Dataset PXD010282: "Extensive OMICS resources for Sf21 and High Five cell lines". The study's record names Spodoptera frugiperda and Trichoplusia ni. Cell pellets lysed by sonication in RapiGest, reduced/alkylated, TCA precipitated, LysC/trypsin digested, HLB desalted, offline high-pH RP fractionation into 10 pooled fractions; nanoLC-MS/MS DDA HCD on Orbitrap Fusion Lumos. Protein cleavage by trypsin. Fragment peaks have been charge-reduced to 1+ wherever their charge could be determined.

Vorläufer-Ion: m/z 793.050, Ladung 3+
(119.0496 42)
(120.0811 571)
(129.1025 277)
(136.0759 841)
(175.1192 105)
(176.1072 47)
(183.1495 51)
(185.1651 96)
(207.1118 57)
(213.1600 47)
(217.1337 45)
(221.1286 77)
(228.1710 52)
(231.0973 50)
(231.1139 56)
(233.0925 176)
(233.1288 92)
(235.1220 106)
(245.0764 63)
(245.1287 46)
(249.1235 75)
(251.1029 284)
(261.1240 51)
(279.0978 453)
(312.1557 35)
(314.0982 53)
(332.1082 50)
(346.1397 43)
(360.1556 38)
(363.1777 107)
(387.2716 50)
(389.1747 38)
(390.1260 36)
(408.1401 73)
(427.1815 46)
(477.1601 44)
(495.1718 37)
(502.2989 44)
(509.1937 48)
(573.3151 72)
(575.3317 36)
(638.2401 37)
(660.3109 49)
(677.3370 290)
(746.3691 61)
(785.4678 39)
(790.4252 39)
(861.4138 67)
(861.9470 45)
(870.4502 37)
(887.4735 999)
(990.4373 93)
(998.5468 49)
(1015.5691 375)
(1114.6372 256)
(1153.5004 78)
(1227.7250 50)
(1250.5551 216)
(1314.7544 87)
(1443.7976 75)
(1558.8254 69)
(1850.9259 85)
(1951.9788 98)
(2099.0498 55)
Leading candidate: YDFTEYDESIVKPLPYQNR
Confidence: 0.99
Monoisotopic mass: 2376.1274 Da
Explained intensity: 73%
Bond coverage: 13 of 18
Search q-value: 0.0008
Measured neutral mass: 2376.128 Da
Fragment ions: 120.0811: imm. F; 136.0759: imm. Y; 175.1192: y_1; 185.1651: internal IV-CO; 213.1600: internal IV; 221.1286: internal FT-CO; 228.1710: internal VK; 231.0973: internal TE; 231.1139: internal FT-H2O; 233.1288: internal PY-CO; 245.0764: internal DE; 249.1235: internal FT; 251.1029: a_2; 261.1240: internal PY; 279.0978: b_2; 314.0982: internal DES-H2O; 332.1082: internal DES; 408.1401: internal EYD; 495.1718: internal YDES; 638.2401: b_5-H2O; 660.3109: y_5-NH3; 677.3370: y_5; 790.4252: y_6; 870.4502: y_7-NH3; 887.4735: y_7; 998.5468: y_8-NH3; 1015.5691: y_8; 1114.6372: y_9; 1227.7250: y_10; 1314.7544: y_11; 1443.7976: y_12; 1558.8254: y_13; 1850.9259: y_15; 1951.9788: y_16; 2099.0498: y_17